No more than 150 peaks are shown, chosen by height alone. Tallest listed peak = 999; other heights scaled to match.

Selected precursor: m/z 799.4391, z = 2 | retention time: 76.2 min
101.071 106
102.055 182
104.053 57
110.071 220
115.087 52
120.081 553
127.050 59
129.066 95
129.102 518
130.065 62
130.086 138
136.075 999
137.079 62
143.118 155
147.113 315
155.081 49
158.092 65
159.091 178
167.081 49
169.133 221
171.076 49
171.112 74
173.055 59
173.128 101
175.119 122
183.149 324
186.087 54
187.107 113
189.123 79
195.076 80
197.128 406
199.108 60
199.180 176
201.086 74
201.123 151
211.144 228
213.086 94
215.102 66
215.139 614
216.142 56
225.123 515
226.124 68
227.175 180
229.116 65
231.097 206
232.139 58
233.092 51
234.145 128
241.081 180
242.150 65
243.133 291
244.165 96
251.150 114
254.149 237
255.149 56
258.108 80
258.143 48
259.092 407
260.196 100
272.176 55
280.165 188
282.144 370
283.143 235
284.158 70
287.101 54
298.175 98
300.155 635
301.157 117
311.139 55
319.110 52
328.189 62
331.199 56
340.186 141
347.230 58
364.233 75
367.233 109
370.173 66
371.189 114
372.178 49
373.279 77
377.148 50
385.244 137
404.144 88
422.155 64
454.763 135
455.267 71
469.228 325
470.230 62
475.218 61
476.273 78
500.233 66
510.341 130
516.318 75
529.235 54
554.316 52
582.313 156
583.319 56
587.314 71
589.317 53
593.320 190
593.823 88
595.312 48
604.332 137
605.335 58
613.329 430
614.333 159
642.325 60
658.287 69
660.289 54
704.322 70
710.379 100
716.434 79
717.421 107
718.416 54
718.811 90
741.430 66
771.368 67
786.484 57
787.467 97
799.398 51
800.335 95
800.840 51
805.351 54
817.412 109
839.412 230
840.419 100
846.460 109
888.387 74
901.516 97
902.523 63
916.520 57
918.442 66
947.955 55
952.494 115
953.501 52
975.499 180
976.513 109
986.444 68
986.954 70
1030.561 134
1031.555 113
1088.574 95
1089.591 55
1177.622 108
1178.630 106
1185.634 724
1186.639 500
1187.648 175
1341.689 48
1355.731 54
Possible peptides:
1) EIGLPLEEIQEISK - 99%
Modifications: none
Molecular formula: C71H120N16O25
Mass error: +1.6 ppm
Matched intensity: 37%
Backbone bonds with an ion: 12 of 13
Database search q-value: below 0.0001
Fragment ions:
imm(Q): 101.071
a1: 102.055
y1-H2O: 129.102
y1-NH3: 130.086
y1: 147.113
a2: 215.139
a2 13C: 216.142
b2-H2O: 225.123
b2-H2O 13C: 226.124
y2: 234.145
b2: 243.133
b3-H2O: 282.144
b3: 300.155
b3 13C: 301.157
internal PLE: 340.186
y3: 347.230
internal EIQ: 371.189
internal LEE: 372.178
internal PLEE: 469.228
internal PLEE 13C: 470.230
y4: 476.273
internal EEIQ: 500.233
internal PLEEI: 582.313
internal PLEEI 13C: 583.319
y10^2: 593.320
y10^2 13C: 593.823
y5: 604.332
y5 13C: 605.335
y6: 717.421
y7: 846.460
y8: 975.499
y9: 1088.574
y10: 1185.634
y10 13C: 1186.639
y10 13C2: 1187.648
y12: 1355.731

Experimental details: The analysed material came from Drosophila melanogaster. Digestion of the proteins employed trypsin. Run on Q Exactive, fragmented with HCD.